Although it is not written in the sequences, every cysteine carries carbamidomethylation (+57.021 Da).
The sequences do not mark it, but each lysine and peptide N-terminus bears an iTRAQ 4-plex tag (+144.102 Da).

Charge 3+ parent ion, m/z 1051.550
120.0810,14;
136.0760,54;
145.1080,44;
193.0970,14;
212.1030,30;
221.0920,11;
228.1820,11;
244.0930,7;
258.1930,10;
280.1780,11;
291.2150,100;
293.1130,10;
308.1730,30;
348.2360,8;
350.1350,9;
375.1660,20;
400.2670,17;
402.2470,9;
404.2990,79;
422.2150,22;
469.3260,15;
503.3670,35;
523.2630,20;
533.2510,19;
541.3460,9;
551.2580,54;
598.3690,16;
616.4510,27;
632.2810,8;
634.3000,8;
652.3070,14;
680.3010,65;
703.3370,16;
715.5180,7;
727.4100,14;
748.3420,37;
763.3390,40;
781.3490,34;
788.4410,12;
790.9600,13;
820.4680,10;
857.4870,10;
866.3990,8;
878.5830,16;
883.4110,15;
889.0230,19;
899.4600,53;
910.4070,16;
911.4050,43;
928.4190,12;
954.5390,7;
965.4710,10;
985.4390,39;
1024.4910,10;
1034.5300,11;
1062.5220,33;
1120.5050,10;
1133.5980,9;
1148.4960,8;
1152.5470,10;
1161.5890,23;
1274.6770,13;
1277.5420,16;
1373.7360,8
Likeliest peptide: YNEETFGYEVPVKEEGDYVLVLK - 0.99
Bond coverage: 17 of 22
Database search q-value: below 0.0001
From protein: Malectin (Mlec, Q6ZQI3)
Species: Mus musculus
Observed mass: 3151.628 Da
Assignments:
m/z 120.08: imm F
m/z 136.08: imm Y
m/z 145.11: tag ion
m/z 193.10: int GY-CO
m/z 221.09: int GY
m/z 244.09: int NE
m/z 280.18: a1
m/z 291.22: y1
m/z 293.11: int YE
m/z 308.17: b1
m/z 350.14: int GYE
m/z 402.25: int KE
m/z 404.30: y2
m/z 422.22: b2
m/z 469.33: int PVK
m/z 503.37: y3
m/z 523.26: a3
m/z 533.25: b3-H2O
m/z 551.26: b3
m/z 598.37: int PVKE
m/z 616.45: y4
m/z 652.31: a4
m/z 680.30: b4
m/z 715.52: y5
m/z 727.41: int PVKEE
m/z 763.34: b5-H2O
m/z 781.35: b5
m/z 790.96: y11++
m/z 878.58: y6
m/z 889.02: y13++
m/z 910.41: b6-H2O
m/z 928.42: b6
m/z 985.44: b7
m/z 1120.51: a8
m/z 1148.50: b8
m/z 1277.54: b9

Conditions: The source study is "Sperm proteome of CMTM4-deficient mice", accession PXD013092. Sample species: Mus musculus. The sample: material: sperm; itraq mix: Cmtm4 knockout and wild type. Proteolysis: trypsin. The data come from Q Exactive.